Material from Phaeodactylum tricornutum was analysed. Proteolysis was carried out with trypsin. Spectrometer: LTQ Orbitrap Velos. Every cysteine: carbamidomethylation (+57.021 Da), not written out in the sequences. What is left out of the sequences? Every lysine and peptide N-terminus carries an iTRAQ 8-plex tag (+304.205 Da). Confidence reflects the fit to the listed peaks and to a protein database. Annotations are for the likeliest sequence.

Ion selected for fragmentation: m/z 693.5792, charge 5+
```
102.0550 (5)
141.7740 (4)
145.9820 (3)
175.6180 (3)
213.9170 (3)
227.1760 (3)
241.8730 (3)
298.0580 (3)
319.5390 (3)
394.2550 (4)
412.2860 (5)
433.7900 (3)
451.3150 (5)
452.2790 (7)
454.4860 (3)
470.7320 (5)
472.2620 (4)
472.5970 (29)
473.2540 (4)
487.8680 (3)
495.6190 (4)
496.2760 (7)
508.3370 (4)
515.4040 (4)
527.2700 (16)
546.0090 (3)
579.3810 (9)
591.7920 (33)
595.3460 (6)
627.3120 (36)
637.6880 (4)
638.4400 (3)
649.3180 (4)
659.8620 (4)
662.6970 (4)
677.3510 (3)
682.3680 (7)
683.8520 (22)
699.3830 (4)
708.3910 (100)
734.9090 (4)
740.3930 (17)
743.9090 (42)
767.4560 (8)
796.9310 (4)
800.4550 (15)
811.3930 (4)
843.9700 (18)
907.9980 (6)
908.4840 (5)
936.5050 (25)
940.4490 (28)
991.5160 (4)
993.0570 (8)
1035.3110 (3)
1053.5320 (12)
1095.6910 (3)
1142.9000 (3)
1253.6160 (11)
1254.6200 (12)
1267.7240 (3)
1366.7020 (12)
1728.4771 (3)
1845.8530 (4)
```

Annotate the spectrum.
451.3150 y1, 579.3810 y3, 767.4560 y5, 496.2760 y7 2+, 595.3460 y9 2+, 659.8620 y10 2+, 708.3910 y11 2+, 472.5970 y11 3+, 743.9090 y12 2+, 800.4550 y13 2+, 843.9700 y14 2+, 907.9980 y16 2+, 936.5050 y17 2+, 993.0570 y18 2+, 452.2790 b1, 682.3680 b3, 940.4490 b5, 1053.5320 b6, 1253.6160 b8, 1366.7020 b9, 699.3830 y11-H2O 2+, 734.9090 y12-H2O 2+, 227.1760 internal LI, 102.0550 imm E, 1254.6200 b8 isotope

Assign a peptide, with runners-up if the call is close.
FTEEEIEALILGGASIAPEVVSHSTGAK
Confidence: 98%

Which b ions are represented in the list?
b1, b3, b5, b6, b8 and b9.

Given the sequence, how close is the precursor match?
Calc. m/z 693.5814, error -3.2 ppm.

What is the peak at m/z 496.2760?
m/z 496.2760 represents y7 2+, namely the last 7 residues (SHSTGAK), charge 2+.

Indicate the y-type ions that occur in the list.
y1, y3, y5, y7, y9, y10, y11, y12, y13, y14, y16, y17 and y18.